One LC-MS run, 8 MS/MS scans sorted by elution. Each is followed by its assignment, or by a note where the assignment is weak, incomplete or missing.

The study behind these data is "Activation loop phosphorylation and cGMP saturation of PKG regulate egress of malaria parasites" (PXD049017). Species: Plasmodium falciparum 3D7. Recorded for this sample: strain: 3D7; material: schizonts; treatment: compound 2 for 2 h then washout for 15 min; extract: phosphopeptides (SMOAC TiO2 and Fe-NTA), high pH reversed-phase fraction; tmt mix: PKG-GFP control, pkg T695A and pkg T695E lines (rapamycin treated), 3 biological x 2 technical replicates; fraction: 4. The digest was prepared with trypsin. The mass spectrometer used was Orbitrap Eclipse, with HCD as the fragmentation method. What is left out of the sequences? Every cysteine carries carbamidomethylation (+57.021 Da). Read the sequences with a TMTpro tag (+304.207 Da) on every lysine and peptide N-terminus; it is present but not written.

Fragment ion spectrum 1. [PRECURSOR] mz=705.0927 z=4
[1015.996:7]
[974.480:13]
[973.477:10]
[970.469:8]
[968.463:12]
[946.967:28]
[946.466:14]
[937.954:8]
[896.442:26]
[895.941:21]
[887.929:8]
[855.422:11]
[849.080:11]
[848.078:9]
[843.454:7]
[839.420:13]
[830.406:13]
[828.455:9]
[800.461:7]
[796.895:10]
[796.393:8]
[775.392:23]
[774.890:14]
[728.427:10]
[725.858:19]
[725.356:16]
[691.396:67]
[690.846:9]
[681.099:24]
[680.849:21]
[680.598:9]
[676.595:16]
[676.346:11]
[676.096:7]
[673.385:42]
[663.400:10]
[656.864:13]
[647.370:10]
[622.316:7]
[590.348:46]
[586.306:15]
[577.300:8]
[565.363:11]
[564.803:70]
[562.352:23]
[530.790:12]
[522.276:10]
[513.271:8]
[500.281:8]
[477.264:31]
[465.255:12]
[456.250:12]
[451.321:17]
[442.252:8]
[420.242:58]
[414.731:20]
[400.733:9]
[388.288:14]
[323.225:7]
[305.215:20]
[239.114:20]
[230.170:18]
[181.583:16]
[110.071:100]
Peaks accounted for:
451.321	y1 +K
565.363	y2 +N
728.427	y3 +Y
843.454	y4 +D
500.281	y5^2 +R
564.803	y6^2 +E
622.316	y7^2 +D
690.846	y8^2 +H
420.242	b1 +N[+0.9840]
477.264	b2 +G
590.348	b3 +I
725.356	y9-H2O^2
774.890	y10-H2O^2
839.420	y11-NH3^2
895.941	y12-H2O^2
896.442	y12-NH3^2
946.466	y13-H2O^2
673.385	b4-H3PO4
456.250	b6-H3PO4^2
513.271	b7-H3PO4^2
577.300	b8-H3PO4^2
796.393	b12-H3PO4^2
562.352	a3
680.598	prec-H3PO4^4
239.114	int(HT)
110.071	immonium H
305.215	whole tag
680.849	prec-H3PO4^4 iso1
681.099	prec-H3PO4^4 iso2
725.858	y9-H2O^2 iso1
775.392	y10-H2O^2 iso1
796.895	b12-H3PO4^2 iso1
946.967	y13-H2O^2 iso1
Possible sequences:
1. N[+0.9840]GIT[+79.9663]HTNQVSHDERDYNK	probable
Modified residues: deamidation on N1 and phosphorylation on T4 | Backbone bonds with an ion: 11 of 17 | Protein's organism: Plasmodium falciparum | Order not shown by the fragments: T4-S10

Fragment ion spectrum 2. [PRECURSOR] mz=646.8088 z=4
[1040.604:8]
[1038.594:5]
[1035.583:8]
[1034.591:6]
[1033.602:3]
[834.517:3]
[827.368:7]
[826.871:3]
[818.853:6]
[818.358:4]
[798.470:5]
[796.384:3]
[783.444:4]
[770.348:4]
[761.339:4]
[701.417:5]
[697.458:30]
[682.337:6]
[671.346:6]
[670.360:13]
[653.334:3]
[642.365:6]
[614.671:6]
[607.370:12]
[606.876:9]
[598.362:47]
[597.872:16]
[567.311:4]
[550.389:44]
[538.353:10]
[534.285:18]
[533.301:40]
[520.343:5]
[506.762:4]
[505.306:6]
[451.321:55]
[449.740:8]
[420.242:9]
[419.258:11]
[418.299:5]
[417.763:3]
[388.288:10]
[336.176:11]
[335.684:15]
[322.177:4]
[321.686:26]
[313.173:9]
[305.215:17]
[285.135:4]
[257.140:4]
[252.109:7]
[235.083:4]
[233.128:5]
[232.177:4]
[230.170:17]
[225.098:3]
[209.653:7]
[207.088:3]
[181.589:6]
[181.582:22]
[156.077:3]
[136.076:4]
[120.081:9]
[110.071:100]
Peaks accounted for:
451.321	y1 +K
550.389	y2 +V
697.458	y3 +F
834.517	y4 +H
417.763	y4^2
419.258	b1 +N
533.301	b2 +N
670.360	b3 +H
335.684	b3^2
783.444	b4 +L
449.740	b5^2 +N[+0.9840]
506.762	b6^2 +N
653.334	b3-NH3
826.871	b12-H3PO4^2
505.306	a2
642.365	a3
252.109	int(NH)
257.140	int(HF-CO)
285.135	int(HF)
110.071	immonium H
120.081	immonium F
305.215	whole tag
Possible sequences:
1. NNHLN[+0.9840]NS[+79.9663]NNNDNHFVK	likely
2. NNHLNN[+0.9840]S[+79.9663]NNNDNHFVK	unlikely
Protein's organism: Plasmodium falciparum

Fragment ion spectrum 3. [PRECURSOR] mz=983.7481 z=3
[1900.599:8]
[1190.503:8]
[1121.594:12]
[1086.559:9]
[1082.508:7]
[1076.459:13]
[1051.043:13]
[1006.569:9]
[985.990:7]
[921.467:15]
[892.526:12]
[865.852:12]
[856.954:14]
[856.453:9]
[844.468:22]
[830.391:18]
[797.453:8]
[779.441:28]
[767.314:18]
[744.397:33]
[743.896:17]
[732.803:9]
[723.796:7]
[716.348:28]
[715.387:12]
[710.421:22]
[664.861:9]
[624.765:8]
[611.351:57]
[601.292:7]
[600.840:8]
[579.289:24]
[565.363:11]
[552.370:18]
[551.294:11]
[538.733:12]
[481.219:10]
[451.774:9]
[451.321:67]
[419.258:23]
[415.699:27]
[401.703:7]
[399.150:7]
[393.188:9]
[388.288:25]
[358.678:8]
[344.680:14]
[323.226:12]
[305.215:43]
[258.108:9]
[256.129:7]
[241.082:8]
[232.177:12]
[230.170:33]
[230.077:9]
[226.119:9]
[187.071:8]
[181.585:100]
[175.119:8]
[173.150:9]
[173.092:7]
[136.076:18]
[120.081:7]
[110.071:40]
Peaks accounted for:
451.321	y1 +K
611.351	y2 +C
710.421	y3 +V
419.258	b1 +N
579.289	b2 +C
716.348	b3 +H
358.678	b3^2
830.391	b4 +N
415.699	b4^2
481.219	b5^2 +M
1076.459	b6 +D
538.733	b6^2
1190.503	b7 +N
779.441	y4-H3PO4
892.526	y5-H3PO4
1006.569	y6-H3PO4
1121.594	y7-H3PO4
723.796	b10-NH3^2
551.294	a2
230.077	int(DN)
110.071	immonium H
305.215	whole tag
Possible sequences:
1. NCHNMDNGTDS[+79.9663]VDNLS[+79.9663]VCK with an M+1 precursor	likely
2. NCHNMDNGT[+79.9663]DSVDNLS[+79.9663]VCK with an M+1 precursor	unlikely
Protein's organism: Plasmodium falciparum

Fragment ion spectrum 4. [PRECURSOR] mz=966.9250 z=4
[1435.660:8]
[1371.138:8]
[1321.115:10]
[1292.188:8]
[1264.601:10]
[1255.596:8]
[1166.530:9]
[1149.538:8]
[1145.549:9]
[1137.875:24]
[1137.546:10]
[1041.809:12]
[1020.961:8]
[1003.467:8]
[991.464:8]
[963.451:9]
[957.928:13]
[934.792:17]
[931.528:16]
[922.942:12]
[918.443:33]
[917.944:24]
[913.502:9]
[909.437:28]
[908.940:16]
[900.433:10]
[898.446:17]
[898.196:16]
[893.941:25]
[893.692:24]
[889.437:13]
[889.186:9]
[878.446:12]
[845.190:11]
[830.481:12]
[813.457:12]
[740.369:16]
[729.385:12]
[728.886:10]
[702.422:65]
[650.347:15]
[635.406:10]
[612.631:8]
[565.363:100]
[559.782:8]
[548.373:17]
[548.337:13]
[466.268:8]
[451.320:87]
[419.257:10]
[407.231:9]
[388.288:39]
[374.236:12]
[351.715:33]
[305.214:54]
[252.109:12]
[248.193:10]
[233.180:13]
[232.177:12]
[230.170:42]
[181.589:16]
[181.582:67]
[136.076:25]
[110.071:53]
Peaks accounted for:
451.320	y1 +K
565.363	y2 +N
702.422	y3 +H
351.715	y3^2
830.481	y4 +Q
931.528	y5 +T
466.268	y5^2
548.337	y2-NH3
813.457	y4-NH3
407.231	y4-NH3^2
650.347	b3-H3PO4
252.109	int(HN)
110.071	immonium H
136.076	immonium Y
305.214	whole tag
Possible sequences:
1. S[+79.9663]FEERNS[+79.9663]RVTNMDYIS[+79.9663]SQNMTQHNK	unlikely
2. S[+79.9663]FEERNS[+79.9663]RVT[+79.9663]NMDYISSQNMTQHNK	unlikely
3. S[+79.9663]FEERNS[+79.9663]RVTNMDYISS[+79.9663]QNMTQHNK	unlikely
4. S[+79.9663]FEERNSRVT[+79.9663]NMDYIS[+79.9663]SQNMTQHNK	unlikely

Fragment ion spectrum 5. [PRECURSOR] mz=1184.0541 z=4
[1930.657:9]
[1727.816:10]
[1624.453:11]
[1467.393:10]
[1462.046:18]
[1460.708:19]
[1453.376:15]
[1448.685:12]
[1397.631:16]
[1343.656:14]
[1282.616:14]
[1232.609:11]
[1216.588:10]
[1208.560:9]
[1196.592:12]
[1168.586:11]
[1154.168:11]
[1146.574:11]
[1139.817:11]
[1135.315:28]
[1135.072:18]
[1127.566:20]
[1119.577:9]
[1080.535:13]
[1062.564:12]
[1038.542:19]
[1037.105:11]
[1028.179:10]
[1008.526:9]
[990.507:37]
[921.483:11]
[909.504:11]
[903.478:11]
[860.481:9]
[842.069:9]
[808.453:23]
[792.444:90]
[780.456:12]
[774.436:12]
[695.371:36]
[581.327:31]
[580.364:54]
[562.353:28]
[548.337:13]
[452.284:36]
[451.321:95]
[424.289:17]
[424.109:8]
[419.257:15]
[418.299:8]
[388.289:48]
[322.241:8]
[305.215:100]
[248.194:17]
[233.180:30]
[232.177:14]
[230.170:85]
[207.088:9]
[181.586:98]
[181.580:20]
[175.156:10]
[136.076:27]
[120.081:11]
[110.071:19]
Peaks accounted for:
451.321	y1 +K
580.364	y2 +E
792.444	y4 +PD
921.483	y5 +E
1208.560	y14^2
452.284	b1 +F
581.327	b2 +E
695.371	b3 +N
808.453	b4 +I
909.504	b5 +T
1038.542	b6 +E
1282.616	b8 +ED
1397.631	b9 +D
562.353	y2-H2O
774.436	y4-H2O
903.478	y5-H2O
990.507	y6-H3PO4
1127.566	y7-H3PO4
424.289	a1
780.456	a4
548.337	int(DK)
110.071	immonium H
120.081	immonium F
305.215	whole tag
Possible sequences:
1. FENITEEDDKENEDDSKEIFS[+79.9663]HS[+79.9663]EPDEK with an M+1 precursor	possible
2. FENITEEDDKENEDDS[+79.9663]KEIFSHS[+79.9663]EPDEK with an M+1 precursor	possible
Protein's organism: Plasmodium falciparum

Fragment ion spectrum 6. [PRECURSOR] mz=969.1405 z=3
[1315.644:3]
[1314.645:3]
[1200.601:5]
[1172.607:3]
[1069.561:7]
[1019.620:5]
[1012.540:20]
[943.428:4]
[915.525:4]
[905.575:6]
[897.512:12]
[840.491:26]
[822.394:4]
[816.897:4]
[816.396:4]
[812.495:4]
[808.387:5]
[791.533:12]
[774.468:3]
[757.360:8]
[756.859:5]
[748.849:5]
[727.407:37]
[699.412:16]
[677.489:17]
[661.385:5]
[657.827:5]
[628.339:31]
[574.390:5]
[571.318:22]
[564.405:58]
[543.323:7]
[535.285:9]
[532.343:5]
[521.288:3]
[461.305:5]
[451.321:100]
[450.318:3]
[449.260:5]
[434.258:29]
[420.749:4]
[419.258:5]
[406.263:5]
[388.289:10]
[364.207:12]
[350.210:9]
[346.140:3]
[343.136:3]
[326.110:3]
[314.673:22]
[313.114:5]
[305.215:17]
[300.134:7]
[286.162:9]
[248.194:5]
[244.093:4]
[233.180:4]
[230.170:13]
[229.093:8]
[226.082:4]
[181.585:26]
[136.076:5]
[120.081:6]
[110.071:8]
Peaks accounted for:
451.321	y1 +K
564.405	y2 +I
677.489	y3 +L
791.533	y4 +N
905.575	y5 +N
1019.620	y6 +N
434.258	b1 +E
571.318	b2 +H
286.162	b2^2
628.339	b3 +G
314.673	b3^2
727.407	b4 +V
364.207	b4^2
840.491	b5 +L
420.749	b5^2
897.512	b6 +G
449.260	b6^2
1012.540	b7 +N[+0.9840]
1069.561	b8 +G
535.285	b8^2
1200.601	b9 +M
1314.645	b10 +N
657.827	b10^2
756.859	b12-H3PO4^2
406.263	a1
543.323	a2
699.412	a4
812.495	a5
1172.607	a9
226.082	int(NE-H2O)
229.093	int(NN)
244.093	int(NE)
343.136	int(NNN)
110.071	immonium H
120.081	immonium F
305.215	whole tag
757.360	b12-H3PO4^2 iso1
1315.644	b10 iso1
Possible sequences:
1. EHGVLGN[+0.9840]GMNES[+79.9663]FENNNLIK	probable
Modified residues: deamidation on N7 and phosphorylation on S12 | Backbone bonds with an ion: 16 of 19 | Protein's organism: Plasmodium falciparum | Order not shown by the fragments: E11-E14

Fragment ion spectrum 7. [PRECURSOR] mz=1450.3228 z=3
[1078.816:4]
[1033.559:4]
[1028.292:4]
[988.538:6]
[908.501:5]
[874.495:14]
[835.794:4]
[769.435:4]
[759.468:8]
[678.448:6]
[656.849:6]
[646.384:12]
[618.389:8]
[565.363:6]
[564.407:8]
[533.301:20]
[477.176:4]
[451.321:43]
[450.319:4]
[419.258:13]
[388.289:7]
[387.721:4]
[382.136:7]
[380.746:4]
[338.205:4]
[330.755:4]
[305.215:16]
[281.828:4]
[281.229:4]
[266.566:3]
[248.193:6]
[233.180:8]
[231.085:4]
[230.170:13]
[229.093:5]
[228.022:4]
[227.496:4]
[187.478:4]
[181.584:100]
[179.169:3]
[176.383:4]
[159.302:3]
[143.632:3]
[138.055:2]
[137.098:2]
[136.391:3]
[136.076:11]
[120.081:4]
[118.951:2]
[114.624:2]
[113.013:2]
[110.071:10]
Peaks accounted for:
451.321	y1 +K
564.407	y2 +I
678.448	y3 +N
908.501	y5 +DD
419.258	b1 +N
533.301	b2 +N
646.384	b3 +I
759.468	b4 +I
874.495	b5 +D
988.538	b6 +N
656.849	y9-NH3^2
618.389	a3
110.071	immonium H
136.076	immonium Y
305.215	whole tag
Possible sequences:
1. NNIIDNYNNYDDINS[+79.9663]S[+79.9663]NEITIDGLNHDDNIK with an M+1 precursor	unlikely
2. NNIIDNYNNYDDINS[+79.9663]SNEIT[+79.9663]IDGLNHDDNIK with an M+1 precursor	unlikely
3. NNIIDNYNNYDDINSS[+79.9663]NEIT[+79.9663]IDGLNHDDNIK with an M+1 precursor	unlikely
4. NNIIDNY[+79.9663]NNYDDINS[+79.9663]SNEITIDGLNHDDNIK with an M+1 precursor	unlikely

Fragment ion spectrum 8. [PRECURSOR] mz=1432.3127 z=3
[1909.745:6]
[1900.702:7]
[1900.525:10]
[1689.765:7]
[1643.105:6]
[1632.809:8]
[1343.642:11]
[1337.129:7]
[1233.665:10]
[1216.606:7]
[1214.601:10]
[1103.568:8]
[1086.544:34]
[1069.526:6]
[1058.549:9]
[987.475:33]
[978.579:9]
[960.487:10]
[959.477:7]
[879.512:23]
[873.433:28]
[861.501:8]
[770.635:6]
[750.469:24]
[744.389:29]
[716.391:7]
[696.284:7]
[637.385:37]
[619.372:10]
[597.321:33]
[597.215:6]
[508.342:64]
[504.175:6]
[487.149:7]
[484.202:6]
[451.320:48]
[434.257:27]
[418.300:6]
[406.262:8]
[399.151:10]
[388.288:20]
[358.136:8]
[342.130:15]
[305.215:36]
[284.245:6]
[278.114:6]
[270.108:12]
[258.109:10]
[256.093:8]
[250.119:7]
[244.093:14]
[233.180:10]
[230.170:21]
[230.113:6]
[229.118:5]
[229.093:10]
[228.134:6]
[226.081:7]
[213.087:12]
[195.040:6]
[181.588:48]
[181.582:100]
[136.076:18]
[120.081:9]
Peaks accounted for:
451.320	y1 +K
508.342	y2 +G
637.385	y3 +E
750.469	y4 +L
879.512	y5 +E
978.579	y6 +V
434.257	b1 +E
597.321	b2 +Y
744.389	b3 +F
873.433	b4 +E
987.475	b5 +N
1086.544	b6 +V
1214.601	b7 +Q
1343.642	b8 +E
619.372	y3-H2O
861.501	y5-H2O
1233.665	y9-H3PO4
1069.526	b6-NH3
406.262	a1
716.391	a3
959.477	a5
1058.549	a6
213.087	int(PD)
226.081	int(EN-H2O)
228.134	int(VQ)
229.093	int(NN)
229.118	int(EV)
230.113	int(QE-CO)
244.093	int(EN)
250.119	int(NY-CO)
258.109	int(QE)
270.108	int(GPD)
278.114	int(NY)
342.130	int(PDE)
358.136	int(NNE)
399.151	int(GPDE)
504.175	int(QEMD)
120.081	immonium F
136.076	immonium Y
305.215	whole tag
960.487	a5 iso1
Possible sequences:
1. EYFENVQEMDVNNEENYIGPDEGS[+79.9663]EVELEGK with an M+1 precursor	probable
Modified residues: phosphorylation on S24 | Backbone bonds with an ion: 14 of 30 | Protein's organism: Plasmodium falciparum | Order not shown by the fragments: M9-E25